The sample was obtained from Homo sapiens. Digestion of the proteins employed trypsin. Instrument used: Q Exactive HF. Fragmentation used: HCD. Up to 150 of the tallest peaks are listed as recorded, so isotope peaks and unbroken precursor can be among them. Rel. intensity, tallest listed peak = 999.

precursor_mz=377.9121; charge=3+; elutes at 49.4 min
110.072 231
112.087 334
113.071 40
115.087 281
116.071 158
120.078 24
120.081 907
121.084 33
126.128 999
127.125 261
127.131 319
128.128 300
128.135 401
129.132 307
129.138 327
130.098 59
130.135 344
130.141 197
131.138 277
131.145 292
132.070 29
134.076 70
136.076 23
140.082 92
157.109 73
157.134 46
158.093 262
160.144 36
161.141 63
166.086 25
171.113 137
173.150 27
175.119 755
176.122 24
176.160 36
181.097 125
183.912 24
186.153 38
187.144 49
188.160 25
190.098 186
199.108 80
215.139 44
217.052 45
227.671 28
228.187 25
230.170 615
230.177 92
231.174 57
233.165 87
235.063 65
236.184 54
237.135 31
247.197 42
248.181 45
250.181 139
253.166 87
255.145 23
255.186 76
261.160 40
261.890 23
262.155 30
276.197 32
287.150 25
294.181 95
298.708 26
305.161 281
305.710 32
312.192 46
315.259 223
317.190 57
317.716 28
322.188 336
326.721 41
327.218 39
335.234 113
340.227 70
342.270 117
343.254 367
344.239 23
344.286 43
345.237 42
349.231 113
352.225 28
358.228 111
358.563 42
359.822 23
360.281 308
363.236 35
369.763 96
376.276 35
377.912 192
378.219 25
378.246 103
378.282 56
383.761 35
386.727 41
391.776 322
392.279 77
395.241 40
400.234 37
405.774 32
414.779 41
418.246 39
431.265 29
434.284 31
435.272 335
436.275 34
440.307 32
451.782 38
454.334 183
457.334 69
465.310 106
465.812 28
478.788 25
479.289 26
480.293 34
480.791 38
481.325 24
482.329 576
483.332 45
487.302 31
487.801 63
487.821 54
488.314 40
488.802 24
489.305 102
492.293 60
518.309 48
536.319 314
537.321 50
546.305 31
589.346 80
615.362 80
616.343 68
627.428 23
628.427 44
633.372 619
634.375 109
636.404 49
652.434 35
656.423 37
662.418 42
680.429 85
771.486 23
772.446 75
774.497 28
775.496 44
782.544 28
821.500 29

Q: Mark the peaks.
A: y1 (175.12); y2 (322.19); y3 (435.27); y4 (536.32); y5 (633.37); y5^2 (317.19); y6^2 (395.24); b1 (343.25); b2^2 (250.18); b3^2 (298.71); b4^2 (349.23); b5^2 (405.77); y1-H2O (157.11); y1-NH3 (158.09); y2-NH3 (305.16); y3-NH3 (418.25); y4-H2O (518.31); y5-H2O (615.36); y5-NH3 (616.34); y6-NH3 (772.45); y6-NH3^2 (386.73); b2-NH3 (482.33); b4-NH3 (680.43); b4-H2O^2 (340.23); a1 (315.26); precursor^3 (377.91); internal-PT-CO (171.11); internal-PT-H2O (181.10); internal-TL-CO (187.14); internal-PT (199.11); internal-TL (215.14); internal-LF-CO (233.17); internal-LF (261.16); internal-PTL-H2O (294.18); internal-PTL (312.19); R-NH3 immonium (112.09); F immonium (120.08); whole tag (230.17); reporter (126.13); reporter (127.13); reporter (127.13); reporter (128.13); reporter (128.14); reporter (129.13); reporter (129.14); reporter (130.14); reporter (130.14); reporter (131.14); reporter (131.15); F immonium iso1 (121.08); y1 iso1 (176.12); whole tag iso1 (231.17); precursor^3 iso1 (378.25); y3 iso1 (436.28); b2-NH3 iso1 (483.33); y4 iso1 (537.32); y5 iso1 (634.38)

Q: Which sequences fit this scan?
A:
  (+229.16)-LRPTLFR | 0.99